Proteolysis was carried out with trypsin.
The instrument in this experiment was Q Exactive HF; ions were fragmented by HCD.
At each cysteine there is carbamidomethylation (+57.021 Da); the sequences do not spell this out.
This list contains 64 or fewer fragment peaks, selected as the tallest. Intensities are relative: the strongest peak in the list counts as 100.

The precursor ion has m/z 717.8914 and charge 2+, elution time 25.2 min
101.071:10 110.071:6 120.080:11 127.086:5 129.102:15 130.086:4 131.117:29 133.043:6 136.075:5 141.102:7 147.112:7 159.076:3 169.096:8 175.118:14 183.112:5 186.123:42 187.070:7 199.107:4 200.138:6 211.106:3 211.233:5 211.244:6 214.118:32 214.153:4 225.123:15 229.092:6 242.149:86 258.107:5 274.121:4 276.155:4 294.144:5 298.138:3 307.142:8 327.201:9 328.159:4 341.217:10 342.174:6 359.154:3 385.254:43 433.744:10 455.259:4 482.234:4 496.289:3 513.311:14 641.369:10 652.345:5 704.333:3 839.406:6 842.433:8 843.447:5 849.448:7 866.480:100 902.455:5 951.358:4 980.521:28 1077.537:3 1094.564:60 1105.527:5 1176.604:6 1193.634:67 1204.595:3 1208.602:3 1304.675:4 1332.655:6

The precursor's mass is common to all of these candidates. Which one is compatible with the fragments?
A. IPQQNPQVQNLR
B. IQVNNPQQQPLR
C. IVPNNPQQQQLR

The answer is B. b and y ions that find a matching peak: 1 for A, 12 for B and 1 for C.

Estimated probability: 99%
Peak assignments: 175.118 y1 +R, 385.254 y3 +PL, 513.311 y4 +Q, 641.369 y5 +Q, 866.480 y7 +PQ, 433.744 y7++, 980.521 y8 +N, 1094.564 y9 +N, 1193.634 y10 +V, 242.149 b2 +IQ, 341.217 b3 +V, 455.259 b4 +N, 496.289 y4-NH3, 849.448 y7-NH3, 1077.537 y9-NH3, 1176.604 y10-NH3, 1304.675 y11-NH3, 225.123 b2-NH3, 214.153 a2, 186.123 VN-CO internal, 214.118 VN internal, 229.092 NN internal, 328.159 VNN internal, 342.174 QVN internal, 482.234 PQQQ internal, 101.071 Imm-Q